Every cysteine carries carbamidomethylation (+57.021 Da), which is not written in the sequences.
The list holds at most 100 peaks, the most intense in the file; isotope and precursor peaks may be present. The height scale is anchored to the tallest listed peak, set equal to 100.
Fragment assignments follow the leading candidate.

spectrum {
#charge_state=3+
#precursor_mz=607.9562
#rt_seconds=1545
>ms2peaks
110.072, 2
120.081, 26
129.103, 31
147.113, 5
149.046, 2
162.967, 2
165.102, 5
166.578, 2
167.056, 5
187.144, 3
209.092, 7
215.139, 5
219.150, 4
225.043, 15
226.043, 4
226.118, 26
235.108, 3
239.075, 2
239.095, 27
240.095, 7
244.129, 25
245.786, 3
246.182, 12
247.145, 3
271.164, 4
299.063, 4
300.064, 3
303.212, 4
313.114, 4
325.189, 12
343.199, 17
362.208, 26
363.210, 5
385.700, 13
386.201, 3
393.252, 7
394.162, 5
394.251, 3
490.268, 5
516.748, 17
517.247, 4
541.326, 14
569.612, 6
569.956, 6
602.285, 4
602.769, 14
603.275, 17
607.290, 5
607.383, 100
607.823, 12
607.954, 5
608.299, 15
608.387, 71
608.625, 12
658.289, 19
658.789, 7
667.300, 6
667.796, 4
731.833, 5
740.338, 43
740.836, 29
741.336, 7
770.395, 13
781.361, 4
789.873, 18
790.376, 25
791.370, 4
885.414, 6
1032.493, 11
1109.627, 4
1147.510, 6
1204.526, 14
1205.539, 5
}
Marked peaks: 147.113 (y1), 303.212 (y2), 541.326 (y4), 271.164 (y4++), 770.395 (y6), 385.700 (y6++), 885.414 (y7), 1032.493 (y8), 516.748 (y8++), 1147.510 (y9), 1204.526 (y10), 602.769 (y10++), 740.338 (y12++), 789.873 (y13++), 569.612 (y14+++), 244.129 (b2), 343.199 (b3), 490.268 (b4), 790.376 (b7), 129.103 (y1-H2O), 658.289 (y11-NH3++), 731.833 (y12-NH3++), 781.361 (y13-NH3++), 226.118 (b2-H2O), 325.189 (b3-H2O), 602.285 (precursor-NH3+++), 607.954 (precursor+++), 219.150 (internal-VF-CO), 247.145 (internal-VF), 110.072 (imm H), 120.081 (imm F), 386.201 (y6++ isotope), 517.247 (y8++ isotope), 603.275 (y10++ isotope), 658.789 (y11-NH3++ isotope), 740.836 (y12++ isotope), 741.336 (y12++ 2nd isotope), 1205.539 (y10 isotope)
Putative peptide: DKVFQGN[Deamidated]FDNDTHRK
Certainty: 0.99
Modifications: deamidation on N7
Error: +1.4 ppm
Backbone bonds with an ion: 12 of 14
Protein: EGF-like repeat and discoidin I-like domain-containing protein 3 (EDIL3, O43854)
Residues: 430-444
Organism: Homo sapiens
Precursor neutral mass: 1820.847 Da

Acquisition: Species of origin: Homo sapiens. Protein digestion was performed with trypsin. Precursors were fragmented using HCD.